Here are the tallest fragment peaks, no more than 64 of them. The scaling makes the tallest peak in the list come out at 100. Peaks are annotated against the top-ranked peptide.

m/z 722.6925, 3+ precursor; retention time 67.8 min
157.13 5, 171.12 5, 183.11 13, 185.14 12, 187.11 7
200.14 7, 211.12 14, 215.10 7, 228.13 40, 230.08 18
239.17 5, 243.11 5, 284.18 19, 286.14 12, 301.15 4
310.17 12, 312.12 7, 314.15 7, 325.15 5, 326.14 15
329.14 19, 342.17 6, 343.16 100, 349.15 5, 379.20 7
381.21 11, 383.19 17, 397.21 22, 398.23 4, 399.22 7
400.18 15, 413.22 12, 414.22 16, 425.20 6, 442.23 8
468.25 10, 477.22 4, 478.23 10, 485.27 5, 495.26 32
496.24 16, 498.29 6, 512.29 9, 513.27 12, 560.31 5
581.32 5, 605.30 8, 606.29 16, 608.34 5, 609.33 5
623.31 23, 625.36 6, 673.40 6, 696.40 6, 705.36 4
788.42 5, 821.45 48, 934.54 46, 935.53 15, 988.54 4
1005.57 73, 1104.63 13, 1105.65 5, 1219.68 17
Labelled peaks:
mz,ion
200.14,a_2
228.13,b_2
397.21,b_8²⁺
560.31,y_5
673.40,y_6
788.42,y_7
ID: NIAAHQASMPEDLDLSQIGR - 90%
Modifications: none
Matched intensity: 9%
Bond coverage: 5 of 19
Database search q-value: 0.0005
Taxon: Streptococcus pneumoniae
Precursor neutral mass: 2165.056 Da
Residues whose order the peaks leave open: N1-I2, A3-S8, M9-L13, S16-R20

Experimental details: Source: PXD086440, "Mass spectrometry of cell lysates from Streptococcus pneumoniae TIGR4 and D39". Species listed for the study: Streptococcus pneumoniae TIGR4 and Streptococcus pneumoniae D39. Digestion was done with trypsin. Acquisition instrument: Q Exactive HF.